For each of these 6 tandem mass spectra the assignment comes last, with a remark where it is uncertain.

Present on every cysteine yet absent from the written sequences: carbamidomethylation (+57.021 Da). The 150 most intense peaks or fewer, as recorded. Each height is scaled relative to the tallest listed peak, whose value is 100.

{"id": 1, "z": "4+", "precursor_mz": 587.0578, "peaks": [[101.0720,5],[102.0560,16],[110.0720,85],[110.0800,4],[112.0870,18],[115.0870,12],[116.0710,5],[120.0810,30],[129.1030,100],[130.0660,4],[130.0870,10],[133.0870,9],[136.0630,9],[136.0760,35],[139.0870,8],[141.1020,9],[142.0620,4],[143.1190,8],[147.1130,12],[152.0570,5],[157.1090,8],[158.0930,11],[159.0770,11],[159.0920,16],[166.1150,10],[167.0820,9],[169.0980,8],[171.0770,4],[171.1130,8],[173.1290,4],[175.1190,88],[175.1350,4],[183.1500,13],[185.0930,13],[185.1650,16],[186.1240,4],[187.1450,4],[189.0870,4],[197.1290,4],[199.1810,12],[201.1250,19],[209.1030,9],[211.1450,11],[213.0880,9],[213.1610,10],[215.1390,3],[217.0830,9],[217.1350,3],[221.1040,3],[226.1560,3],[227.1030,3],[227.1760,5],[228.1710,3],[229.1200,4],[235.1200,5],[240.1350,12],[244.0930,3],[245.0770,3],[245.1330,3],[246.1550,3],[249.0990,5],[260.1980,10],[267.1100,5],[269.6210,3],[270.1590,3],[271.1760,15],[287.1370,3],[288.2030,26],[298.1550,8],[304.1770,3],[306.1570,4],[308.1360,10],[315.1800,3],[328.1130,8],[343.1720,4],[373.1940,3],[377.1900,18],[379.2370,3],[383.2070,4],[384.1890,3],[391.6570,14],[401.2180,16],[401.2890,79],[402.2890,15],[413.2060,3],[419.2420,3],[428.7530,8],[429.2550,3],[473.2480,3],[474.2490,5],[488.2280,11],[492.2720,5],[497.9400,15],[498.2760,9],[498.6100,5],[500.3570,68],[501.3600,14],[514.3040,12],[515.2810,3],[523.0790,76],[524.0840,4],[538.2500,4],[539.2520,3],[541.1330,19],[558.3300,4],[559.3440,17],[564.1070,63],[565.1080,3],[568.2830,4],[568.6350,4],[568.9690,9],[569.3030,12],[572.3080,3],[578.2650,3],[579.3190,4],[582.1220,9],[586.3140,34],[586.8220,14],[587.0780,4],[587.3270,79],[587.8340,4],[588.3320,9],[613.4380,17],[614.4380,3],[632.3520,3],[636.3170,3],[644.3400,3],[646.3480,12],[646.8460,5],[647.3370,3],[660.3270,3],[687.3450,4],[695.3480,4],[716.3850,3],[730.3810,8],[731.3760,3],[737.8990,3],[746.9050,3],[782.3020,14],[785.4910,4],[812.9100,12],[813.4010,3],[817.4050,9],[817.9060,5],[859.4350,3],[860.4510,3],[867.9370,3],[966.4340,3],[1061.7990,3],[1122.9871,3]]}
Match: KWSEIS(ph)PHKVTDAGDLVILR isolated at M+1
How sure: more likely than not, 70%
Lower-ranked matches: KWS(ph)EISPHKVTDAGDLVILR isolated at M+1 (less likely, 15%)
The site of the modification is ambiguous.
Identified fragments (first sequence):
102.0560,imm. E
110.0720,imm. H
112.0870,imm. R-NH3
157.1090,y1-H2O
158.0930,b2++
159.0920,imm. W
175.1190,y1
244.0930,internal DAG
271.1760,y2-NH3
288.2030,y2
298.1550,b2-NH3
315.1800,b2
401.2890,y3
402.2890,y3 isotope
474.2490,b8-H3PO4++
500.3570,y4
501.3600,y4 isotope
578.2650,b9-H2O++
613.4380,y5
614.4380,y5 isotope
644.3400,b5
687.3450,b11++
785.4910,y7
817.4050,b15-H3PO4++
817.9060,b15-H3PO4++ isotope

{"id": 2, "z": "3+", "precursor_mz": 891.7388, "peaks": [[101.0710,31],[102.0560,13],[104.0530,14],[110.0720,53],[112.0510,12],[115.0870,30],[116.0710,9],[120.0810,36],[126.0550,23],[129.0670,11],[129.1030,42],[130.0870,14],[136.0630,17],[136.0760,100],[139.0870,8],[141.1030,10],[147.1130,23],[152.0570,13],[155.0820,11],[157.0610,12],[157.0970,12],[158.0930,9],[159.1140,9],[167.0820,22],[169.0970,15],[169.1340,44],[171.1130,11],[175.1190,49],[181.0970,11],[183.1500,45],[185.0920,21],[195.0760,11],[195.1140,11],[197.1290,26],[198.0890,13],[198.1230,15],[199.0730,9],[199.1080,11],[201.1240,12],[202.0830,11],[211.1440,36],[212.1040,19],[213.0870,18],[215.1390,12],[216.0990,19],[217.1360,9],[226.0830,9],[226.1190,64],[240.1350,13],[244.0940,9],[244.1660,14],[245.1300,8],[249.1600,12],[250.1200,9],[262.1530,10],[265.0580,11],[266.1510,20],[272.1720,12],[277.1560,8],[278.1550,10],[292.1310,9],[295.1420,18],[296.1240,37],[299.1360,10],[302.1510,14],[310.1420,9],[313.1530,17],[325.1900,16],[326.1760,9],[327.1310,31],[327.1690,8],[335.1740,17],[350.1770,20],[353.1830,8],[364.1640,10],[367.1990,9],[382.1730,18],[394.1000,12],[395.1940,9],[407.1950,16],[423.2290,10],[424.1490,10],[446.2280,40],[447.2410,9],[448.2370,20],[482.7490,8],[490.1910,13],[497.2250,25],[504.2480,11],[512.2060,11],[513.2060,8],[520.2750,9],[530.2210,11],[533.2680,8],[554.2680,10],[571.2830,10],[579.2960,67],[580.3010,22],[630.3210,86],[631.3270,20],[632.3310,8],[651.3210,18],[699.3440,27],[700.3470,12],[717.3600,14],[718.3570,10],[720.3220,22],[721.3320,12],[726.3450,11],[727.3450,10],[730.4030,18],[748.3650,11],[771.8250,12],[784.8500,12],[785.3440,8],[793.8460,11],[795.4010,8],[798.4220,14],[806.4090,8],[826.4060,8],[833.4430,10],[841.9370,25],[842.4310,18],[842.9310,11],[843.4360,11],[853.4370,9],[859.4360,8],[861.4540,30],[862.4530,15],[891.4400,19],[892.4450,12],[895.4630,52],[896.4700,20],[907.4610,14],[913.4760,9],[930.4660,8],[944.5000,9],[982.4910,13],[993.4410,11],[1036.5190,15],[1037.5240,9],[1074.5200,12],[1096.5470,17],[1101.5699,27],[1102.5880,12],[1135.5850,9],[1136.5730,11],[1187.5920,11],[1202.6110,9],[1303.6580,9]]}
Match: LPPPPDIMPDNYQNSPVS(ph)PSPSSR isolated at M+1
How sure: highly likely, 90%
Identified fragments:
101.0710,imm. Q
104.0530,imm. M
136.0760,imm. Y
158.0930,y1-NH3
175.1190,y1
183.1500,a2
211.1440,b2
262.1530,y2
299.1360,internal NSP
310.1420,internal PPD
327.1310,internal PDN
350.1770,y7-H3PO4++
407.1950,internal PPPD
448.2370,y9-H3PO4++
490.1910,internal PDNY
497.2250,y9++
504.2480,internal PPPPD
520.2750,internal PPPDI
533.2680,y5
554.2680,internal PPDIM
630.3210,y6
631.3270,y6 isotope
632.3310,y6 2nd isotope
651.3210,internal PPPDIM
699.3440,y7-H3PO4
700.3470,y7-H3PO4 isotope
861.4540,b8
862.4530,b8 isotope
895.4630,y9-H3PO4
896.4700,y9-H3PO4 isotope
982.4910,y10-H3PO4
993.4410,y9
1096.5470,y11-H3PO4

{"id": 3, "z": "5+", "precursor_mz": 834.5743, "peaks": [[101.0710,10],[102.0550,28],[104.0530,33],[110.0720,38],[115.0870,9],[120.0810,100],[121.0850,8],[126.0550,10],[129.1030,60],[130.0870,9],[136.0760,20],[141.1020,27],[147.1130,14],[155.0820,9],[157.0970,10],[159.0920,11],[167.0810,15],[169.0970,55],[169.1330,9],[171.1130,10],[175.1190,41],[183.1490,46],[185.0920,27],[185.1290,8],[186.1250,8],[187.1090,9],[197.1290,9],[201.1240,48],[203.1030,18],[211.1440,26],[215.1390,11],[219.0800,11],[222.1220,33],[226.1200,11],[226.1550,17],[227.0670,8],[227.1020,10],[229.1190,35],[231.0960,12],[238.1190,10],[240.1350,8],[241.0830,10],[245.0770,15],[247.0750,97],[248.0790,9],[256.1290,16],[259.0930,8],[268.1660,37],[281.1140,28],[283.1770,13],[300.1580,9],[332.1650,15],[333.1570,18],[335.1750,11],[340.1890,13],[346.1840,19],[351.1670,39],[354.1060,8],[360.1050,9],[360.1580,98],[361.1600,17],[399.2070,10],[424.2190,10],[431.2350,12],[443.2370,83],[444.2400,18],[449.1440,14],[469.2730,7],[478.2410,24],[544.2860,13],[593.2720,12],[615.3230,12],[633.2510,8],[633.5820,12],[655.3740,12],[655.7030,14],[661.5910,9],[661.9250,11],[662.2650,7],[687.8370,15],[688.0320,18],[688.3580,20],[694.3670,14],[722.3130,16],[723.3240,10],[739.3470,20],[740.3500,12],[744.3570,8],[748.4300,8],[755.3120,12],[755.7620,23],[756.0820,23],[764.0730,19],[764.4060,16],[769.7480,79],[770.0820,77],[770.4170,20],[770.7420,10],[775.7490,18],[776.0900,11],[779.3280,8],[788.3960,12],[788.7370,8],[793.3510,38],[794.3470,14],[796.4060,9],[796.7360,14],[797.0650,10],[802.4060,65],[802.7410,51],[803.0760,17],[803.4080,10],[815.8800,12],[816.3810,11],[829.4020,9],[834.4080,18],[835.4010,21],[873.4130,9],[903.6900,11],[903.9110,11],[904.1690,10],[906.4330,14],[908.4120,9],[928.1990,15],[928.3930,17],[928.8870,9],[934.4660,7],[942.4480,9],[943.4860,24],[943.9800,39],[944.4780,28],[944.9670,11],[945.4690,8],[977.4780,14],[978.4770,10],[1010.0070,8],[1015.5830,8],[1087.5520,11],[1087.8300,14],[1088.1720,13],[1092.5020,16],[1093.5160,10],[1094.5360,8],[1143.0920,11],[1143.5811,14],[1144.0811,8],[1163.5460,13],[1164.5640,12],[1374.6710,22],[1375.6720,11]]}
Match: MDIVPPSS(ph)PPRPGQVDDADTEHDGQAPGKDAIAEDTAMR isolated at M+2
How sure: more likely than not, 65%
Lower-ranked matches: MDIVPPS(ph)SPPRPGQVDDADTEHDGQAPGKDAIAEDTAMR isolated at M+2 (less likely, 15%); MDIVPPSSPPRPGQVDDADT(ph)EHDGQAPGKDAIAEDTAMR isolated at M+2 (less likely, 5%)
The site of the modification is ambiguous.
Identified fragments (first sequence):
101.0710,imm. Q
102.0550,imm. E
104.0530,imm. M
110.0720,imm. H
175.1190,y1
219.0800,a2
226.1200,internal APG
247.0750,b2
248.0790,b2 isotope
283.1770,internal PGK
300.1580,internal DAI
332.1650,a3
360.1580,b3
361.1600,b3 isotope
449.1440,internal PPSS(ph)
478.2410,y4
593.2720,y5
687.8370,y13++
722.3130,y6
793.3510,y7
873.4130,y17++
906.4330,y8
977.4780,y9
978.4770,y9 isotope
1092.5020,y10
1374.6710,y13
1375.6720,y13 isotope

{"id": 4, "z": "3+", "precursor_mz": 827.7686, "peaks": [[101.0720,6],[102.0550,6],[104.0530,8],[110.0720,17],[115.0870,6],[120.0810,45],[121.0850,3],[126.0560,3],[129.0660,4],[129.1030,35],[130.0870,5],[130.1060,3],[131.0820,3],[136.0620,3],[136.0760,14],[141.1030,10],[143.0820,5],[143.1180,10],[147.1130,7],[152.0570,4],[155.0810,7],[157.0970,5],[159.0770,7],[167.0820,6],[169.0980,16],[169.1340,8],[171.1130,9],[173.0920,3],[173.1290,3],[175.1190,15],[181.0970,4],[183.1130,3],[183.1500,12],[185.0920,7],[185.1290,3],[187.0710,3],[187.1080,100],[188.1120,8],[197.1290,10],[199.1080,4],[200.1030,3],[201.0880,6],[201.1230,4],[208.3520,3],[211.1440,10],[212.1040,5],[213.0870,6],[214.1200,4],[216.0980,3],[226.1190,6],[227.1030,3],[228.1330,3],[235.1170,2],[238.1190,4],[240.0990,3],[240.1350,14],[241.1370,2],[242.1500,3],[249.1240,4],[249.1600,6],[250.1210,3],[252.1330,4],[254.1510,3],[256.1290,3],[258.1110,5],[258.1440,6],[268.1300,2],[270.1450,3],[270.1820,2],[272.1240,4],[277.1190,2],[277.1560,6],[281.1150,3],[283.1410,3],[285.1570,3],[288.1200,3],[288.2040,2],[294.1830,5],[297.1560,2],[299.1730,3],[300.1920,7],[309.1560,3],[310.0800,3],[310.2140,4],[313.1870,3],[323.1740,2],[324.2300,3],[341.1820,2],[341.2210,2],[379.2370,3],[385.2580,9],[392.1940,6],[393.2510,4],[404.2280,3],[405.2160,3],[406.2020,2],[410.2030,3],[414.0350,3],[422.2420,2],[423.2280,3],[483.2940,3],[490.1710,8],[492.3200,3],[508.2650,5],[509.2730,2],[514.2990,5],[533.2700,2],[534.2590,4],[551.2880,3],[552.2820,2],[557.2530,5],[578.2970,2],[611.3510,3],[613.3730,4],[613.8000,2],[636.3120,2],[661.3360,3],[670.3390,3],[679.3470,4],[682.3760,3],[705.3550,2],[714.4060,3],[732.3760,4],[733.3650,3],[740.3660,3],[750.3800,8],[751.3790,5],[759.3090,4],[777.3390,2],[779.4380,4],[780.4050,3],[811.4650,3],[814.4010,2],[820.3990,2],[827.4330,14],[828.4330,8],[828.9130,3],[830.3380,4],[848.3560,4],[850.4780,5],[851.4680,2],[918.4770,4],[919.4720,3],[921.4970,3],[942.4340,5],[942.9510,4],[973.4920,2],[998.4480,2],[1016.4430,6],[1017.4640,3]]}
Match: unknown

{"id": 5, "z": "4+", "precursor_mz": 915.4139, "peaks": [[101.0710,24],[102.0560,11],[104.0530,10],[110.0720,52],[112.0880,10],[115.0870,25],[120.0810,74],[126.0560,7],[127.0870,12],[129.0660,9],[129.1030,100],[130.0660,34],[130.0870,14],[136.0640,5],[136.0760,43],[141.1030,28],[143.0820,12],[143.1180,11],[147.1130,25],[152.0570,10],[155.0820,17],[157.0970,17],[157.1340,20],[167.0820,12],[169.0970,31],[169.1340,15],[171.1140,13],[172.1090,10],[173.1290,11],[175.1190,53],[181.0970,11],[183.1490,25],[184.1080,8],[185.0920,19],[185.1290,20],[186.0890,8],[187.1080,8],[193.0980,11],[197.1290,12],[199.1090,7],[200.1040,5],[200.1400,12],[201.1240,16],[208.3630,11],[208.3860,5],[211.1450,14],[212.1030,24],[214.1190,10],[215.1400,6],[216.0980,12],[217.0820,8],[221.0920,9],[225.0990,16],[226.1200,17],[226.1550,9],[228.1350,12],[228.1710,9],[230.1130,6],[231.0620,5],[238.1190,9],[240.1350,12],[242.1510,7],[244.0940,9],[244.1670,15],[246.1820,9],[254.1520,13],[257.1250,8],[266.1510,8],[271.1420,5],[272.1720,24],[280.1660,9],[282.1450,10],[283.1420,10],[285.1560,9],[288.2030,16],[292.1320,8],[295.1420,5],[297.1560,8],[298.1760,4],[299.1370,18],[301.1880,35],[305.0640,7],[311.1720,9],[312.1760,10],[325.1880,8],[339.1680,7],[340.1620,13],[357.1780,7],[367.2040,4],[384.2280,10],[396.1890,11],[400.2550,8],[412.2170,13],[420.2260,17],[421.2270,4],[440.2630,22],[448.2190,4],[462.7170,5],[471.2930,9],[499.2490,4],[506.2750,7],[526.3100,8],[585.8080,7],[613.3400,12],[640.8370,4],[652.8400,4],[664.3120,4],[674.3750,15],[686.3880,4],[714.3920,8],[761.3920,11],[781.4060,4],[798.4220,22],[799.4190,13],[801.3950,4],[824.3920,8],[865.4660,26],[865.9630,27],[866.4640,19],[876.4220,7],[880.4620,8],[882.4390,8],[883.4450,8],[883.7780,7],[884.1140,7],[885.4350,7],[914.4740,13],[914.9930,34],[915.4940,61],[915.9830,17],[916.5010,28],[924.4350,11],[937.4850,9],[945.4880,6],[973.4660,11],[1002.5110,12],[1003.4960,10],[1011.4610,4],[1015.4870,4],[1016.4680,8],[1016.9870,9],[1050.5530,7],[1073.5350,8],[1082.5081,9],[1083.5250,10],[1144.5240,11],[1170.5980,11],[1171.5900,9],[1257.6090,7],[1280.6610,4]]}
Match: SPNLS(ph)PSHNHQQSLSTAVSEGDSSRPDSPAPFSR isolated at M+2
How sure: less likely, 10%
Lower-ranked matches: SPNLSPSHNHQQSLSTAVS(ph)EGDSSRPDSPAPFSR isolated at M+2 (less likely, 10%); SPNLSPSHNHQQSLS(ph)TAVSEGDSSRPDSPAPFSR isolated at M+2 (less likely, 10%); SPNLSPSHNHQQSLST(ph)AVSEGDSSRPDSPAPFSR isolated at M+2 (less likely, 5%)
The site of the modification is ambiguous.
Identified fragments (first sequence):
101.0710,imm. Q
102.0560,imm. E
110.0720,imm. H
112.0880,imm. R-NH3
120.0810,imm. F
157.0970,a2
167.0820,b2-H2O
175.1190,y1
185.0920,b2
271.1420,a3
299.1370,b3
412.2170,b4
506.2750,y4
674.3750,y6
761.3920,y7
876.4220,y8
973.4660,y9
1016.4680,y20-H2O++

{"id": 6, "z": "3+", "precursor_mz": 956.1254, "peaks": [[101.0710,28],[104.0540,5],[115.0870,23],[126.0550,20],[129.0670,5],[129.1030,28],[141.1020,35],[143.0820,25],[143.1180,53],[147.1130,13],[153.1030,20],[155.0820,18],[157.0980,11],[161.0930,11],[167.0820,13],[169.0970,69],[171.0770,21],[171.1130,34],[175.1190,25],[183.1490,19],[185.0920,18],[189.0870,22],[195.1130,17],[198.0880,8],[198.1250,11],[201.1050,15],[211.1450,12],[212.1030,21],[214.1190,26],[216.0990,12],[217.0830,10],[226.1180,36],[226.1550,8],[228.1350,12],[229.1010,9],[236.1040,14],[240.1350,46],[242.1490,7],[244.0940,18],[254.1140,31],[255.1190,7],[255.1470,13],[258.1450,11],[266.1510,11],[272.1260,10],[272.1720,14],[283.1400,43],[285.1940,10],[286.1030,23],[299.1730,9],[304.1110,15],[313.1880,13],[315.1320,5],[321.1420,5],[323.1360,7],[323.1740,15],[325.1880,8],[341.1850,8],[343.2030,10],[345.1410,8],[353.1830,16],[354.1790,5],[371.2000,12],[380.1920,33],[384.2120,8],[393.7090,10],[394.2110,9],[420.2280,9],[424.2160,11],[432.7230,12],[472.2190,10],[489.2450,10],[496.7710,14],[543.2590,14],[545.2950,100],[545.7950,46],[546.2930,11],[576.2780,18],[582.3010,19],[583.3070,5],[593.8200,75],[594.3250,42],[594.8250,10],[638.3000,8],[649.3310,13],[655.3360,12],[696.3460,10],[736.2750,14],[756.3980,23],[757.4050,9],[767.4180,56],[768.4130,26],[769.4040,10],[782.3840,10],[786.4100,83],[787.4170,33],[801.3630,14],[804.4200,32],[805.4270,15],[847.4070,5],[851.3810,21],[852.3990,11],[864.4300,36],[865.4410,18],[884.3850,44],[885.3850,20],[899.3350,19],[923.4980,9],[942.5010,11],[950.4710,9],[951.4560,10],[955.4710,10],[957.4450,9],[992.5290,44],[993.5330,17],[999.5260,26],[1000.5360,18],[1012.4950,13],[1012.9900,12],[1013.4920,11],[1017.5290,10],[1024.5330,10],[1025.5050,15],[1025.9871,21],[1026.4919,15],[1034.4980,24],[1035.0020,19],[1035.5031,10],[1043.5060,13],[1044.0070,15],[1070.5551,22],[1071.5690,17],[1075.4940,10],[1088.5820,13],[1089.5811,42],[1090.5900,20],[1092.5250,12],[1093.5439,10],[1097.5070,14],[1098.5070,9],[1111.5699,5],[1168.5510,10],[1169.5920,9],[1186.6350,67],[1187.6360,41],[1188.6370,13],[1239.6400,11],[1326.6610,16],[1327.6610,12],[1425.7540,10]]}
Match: YPPS(ph)PNYPYGPGAPAAPPPQPQQAAPR
How sure: highly likely, 85%
Identified fragments:
101.0710,imm. Q
175.1190,y1
212.1030,internal GPG
226.1180,internal PGA
240.1350,internal APA
255.1470,y2-NH3
266.1510,internal APP
272.1720,y2
283.1400,internal GPGA
323.1740,internal PPQ
354.1790,internal QPQ
384.2120,y7++
394.2110,internal PGAPA
420.2280,internal PPPQ
472.2190,internal PNYP
496.7710,y9++
543.2590,internal PYGPGA
545.2950,y10++
545.7950,y10++ isotope
546.2930,y10++ 2nd isotope
593.8200,y11++
594.3250,y11++ isotope
594.8250,y11++ 2nd isotope
638.3000,b6-H3PO4
736.2750,b6
767.4180,y7
801.3630,b7-H3PO4
899.3350,b7
992.5290,y9
993.5330,y9 isotope
1089.5811,y10
1090.5900,y10 isotope
1186.6350,y11
1187.6360,y11 isotope
1188.6370,y11 2nd isotope
1425.7540,y14

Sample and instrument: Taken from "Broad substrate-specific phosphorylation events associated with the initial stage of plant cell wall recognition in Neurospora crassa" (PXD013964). The biological source of the sample is Neurospora crassa. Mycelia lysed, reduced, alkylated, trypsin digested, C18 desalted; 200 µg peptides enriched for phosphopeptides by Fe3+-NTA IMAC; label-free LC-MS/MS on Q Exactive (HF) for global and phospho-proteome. Sample details: strain: FGSC 2489; genotype: wild type; medium: Vogel's salts, pre-grown on 2% sucrose; treatment: D-glucose; dose: 2 mM; time: 2 minute; extract: IMAC phosphopeptide enrichment. The peptides come from proteins digested with trypsin.